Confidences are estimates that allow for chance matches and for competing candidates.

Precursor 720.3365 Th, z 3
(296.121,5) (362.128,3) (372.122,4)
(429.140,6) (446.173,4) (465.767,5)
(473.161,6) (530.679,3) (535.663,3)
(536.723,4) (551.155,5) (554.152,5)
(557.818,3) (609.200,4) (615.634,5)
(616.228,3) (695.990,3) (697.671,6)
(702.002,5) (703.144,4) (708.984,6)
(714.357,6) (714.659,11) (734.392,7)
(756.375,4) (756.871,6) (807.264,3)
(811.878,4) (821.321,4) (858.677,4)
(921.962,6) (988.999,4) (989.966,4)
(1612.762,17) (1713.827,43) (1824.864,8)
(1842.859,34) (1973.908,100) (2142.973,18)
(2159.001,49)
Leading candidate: GQMETTTSDYDKEKLQER
Est. probability: 90%
Calculated monoisotopic mass: 2157.9848 Da | Explained intensity: 68% | Bond coverage: 6 of 17 | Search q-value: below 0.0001 | Protein match: Chaperonin GroEL (groEL, A5FIV1) | Precursor neutral mass: 2157.988 Da | Order taken from the database: G1-Q2, T7-D11, K12-R18
Identified fragments: 429.140: b4-NH3 | 446.173: b4 | 465.767: y7++ | 714.659: p-NH3+++ | 756.375: y12++ | 756.871: y12++ M+1 | 1612.762: y13 | 1713.827: y14 | 1824.864: y15-H2O | 1842.859: y15 | 1973.908: y16 | 2159.001: p

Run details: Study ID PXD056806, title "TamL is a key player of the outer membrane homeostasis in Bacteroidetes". The sample was sourced from Flavobacterium johnsoniae. Sample conditions: medium: CYE medium. Proteins were cut into peptides with trypsin. These spectra were measured on timsTOF Pro.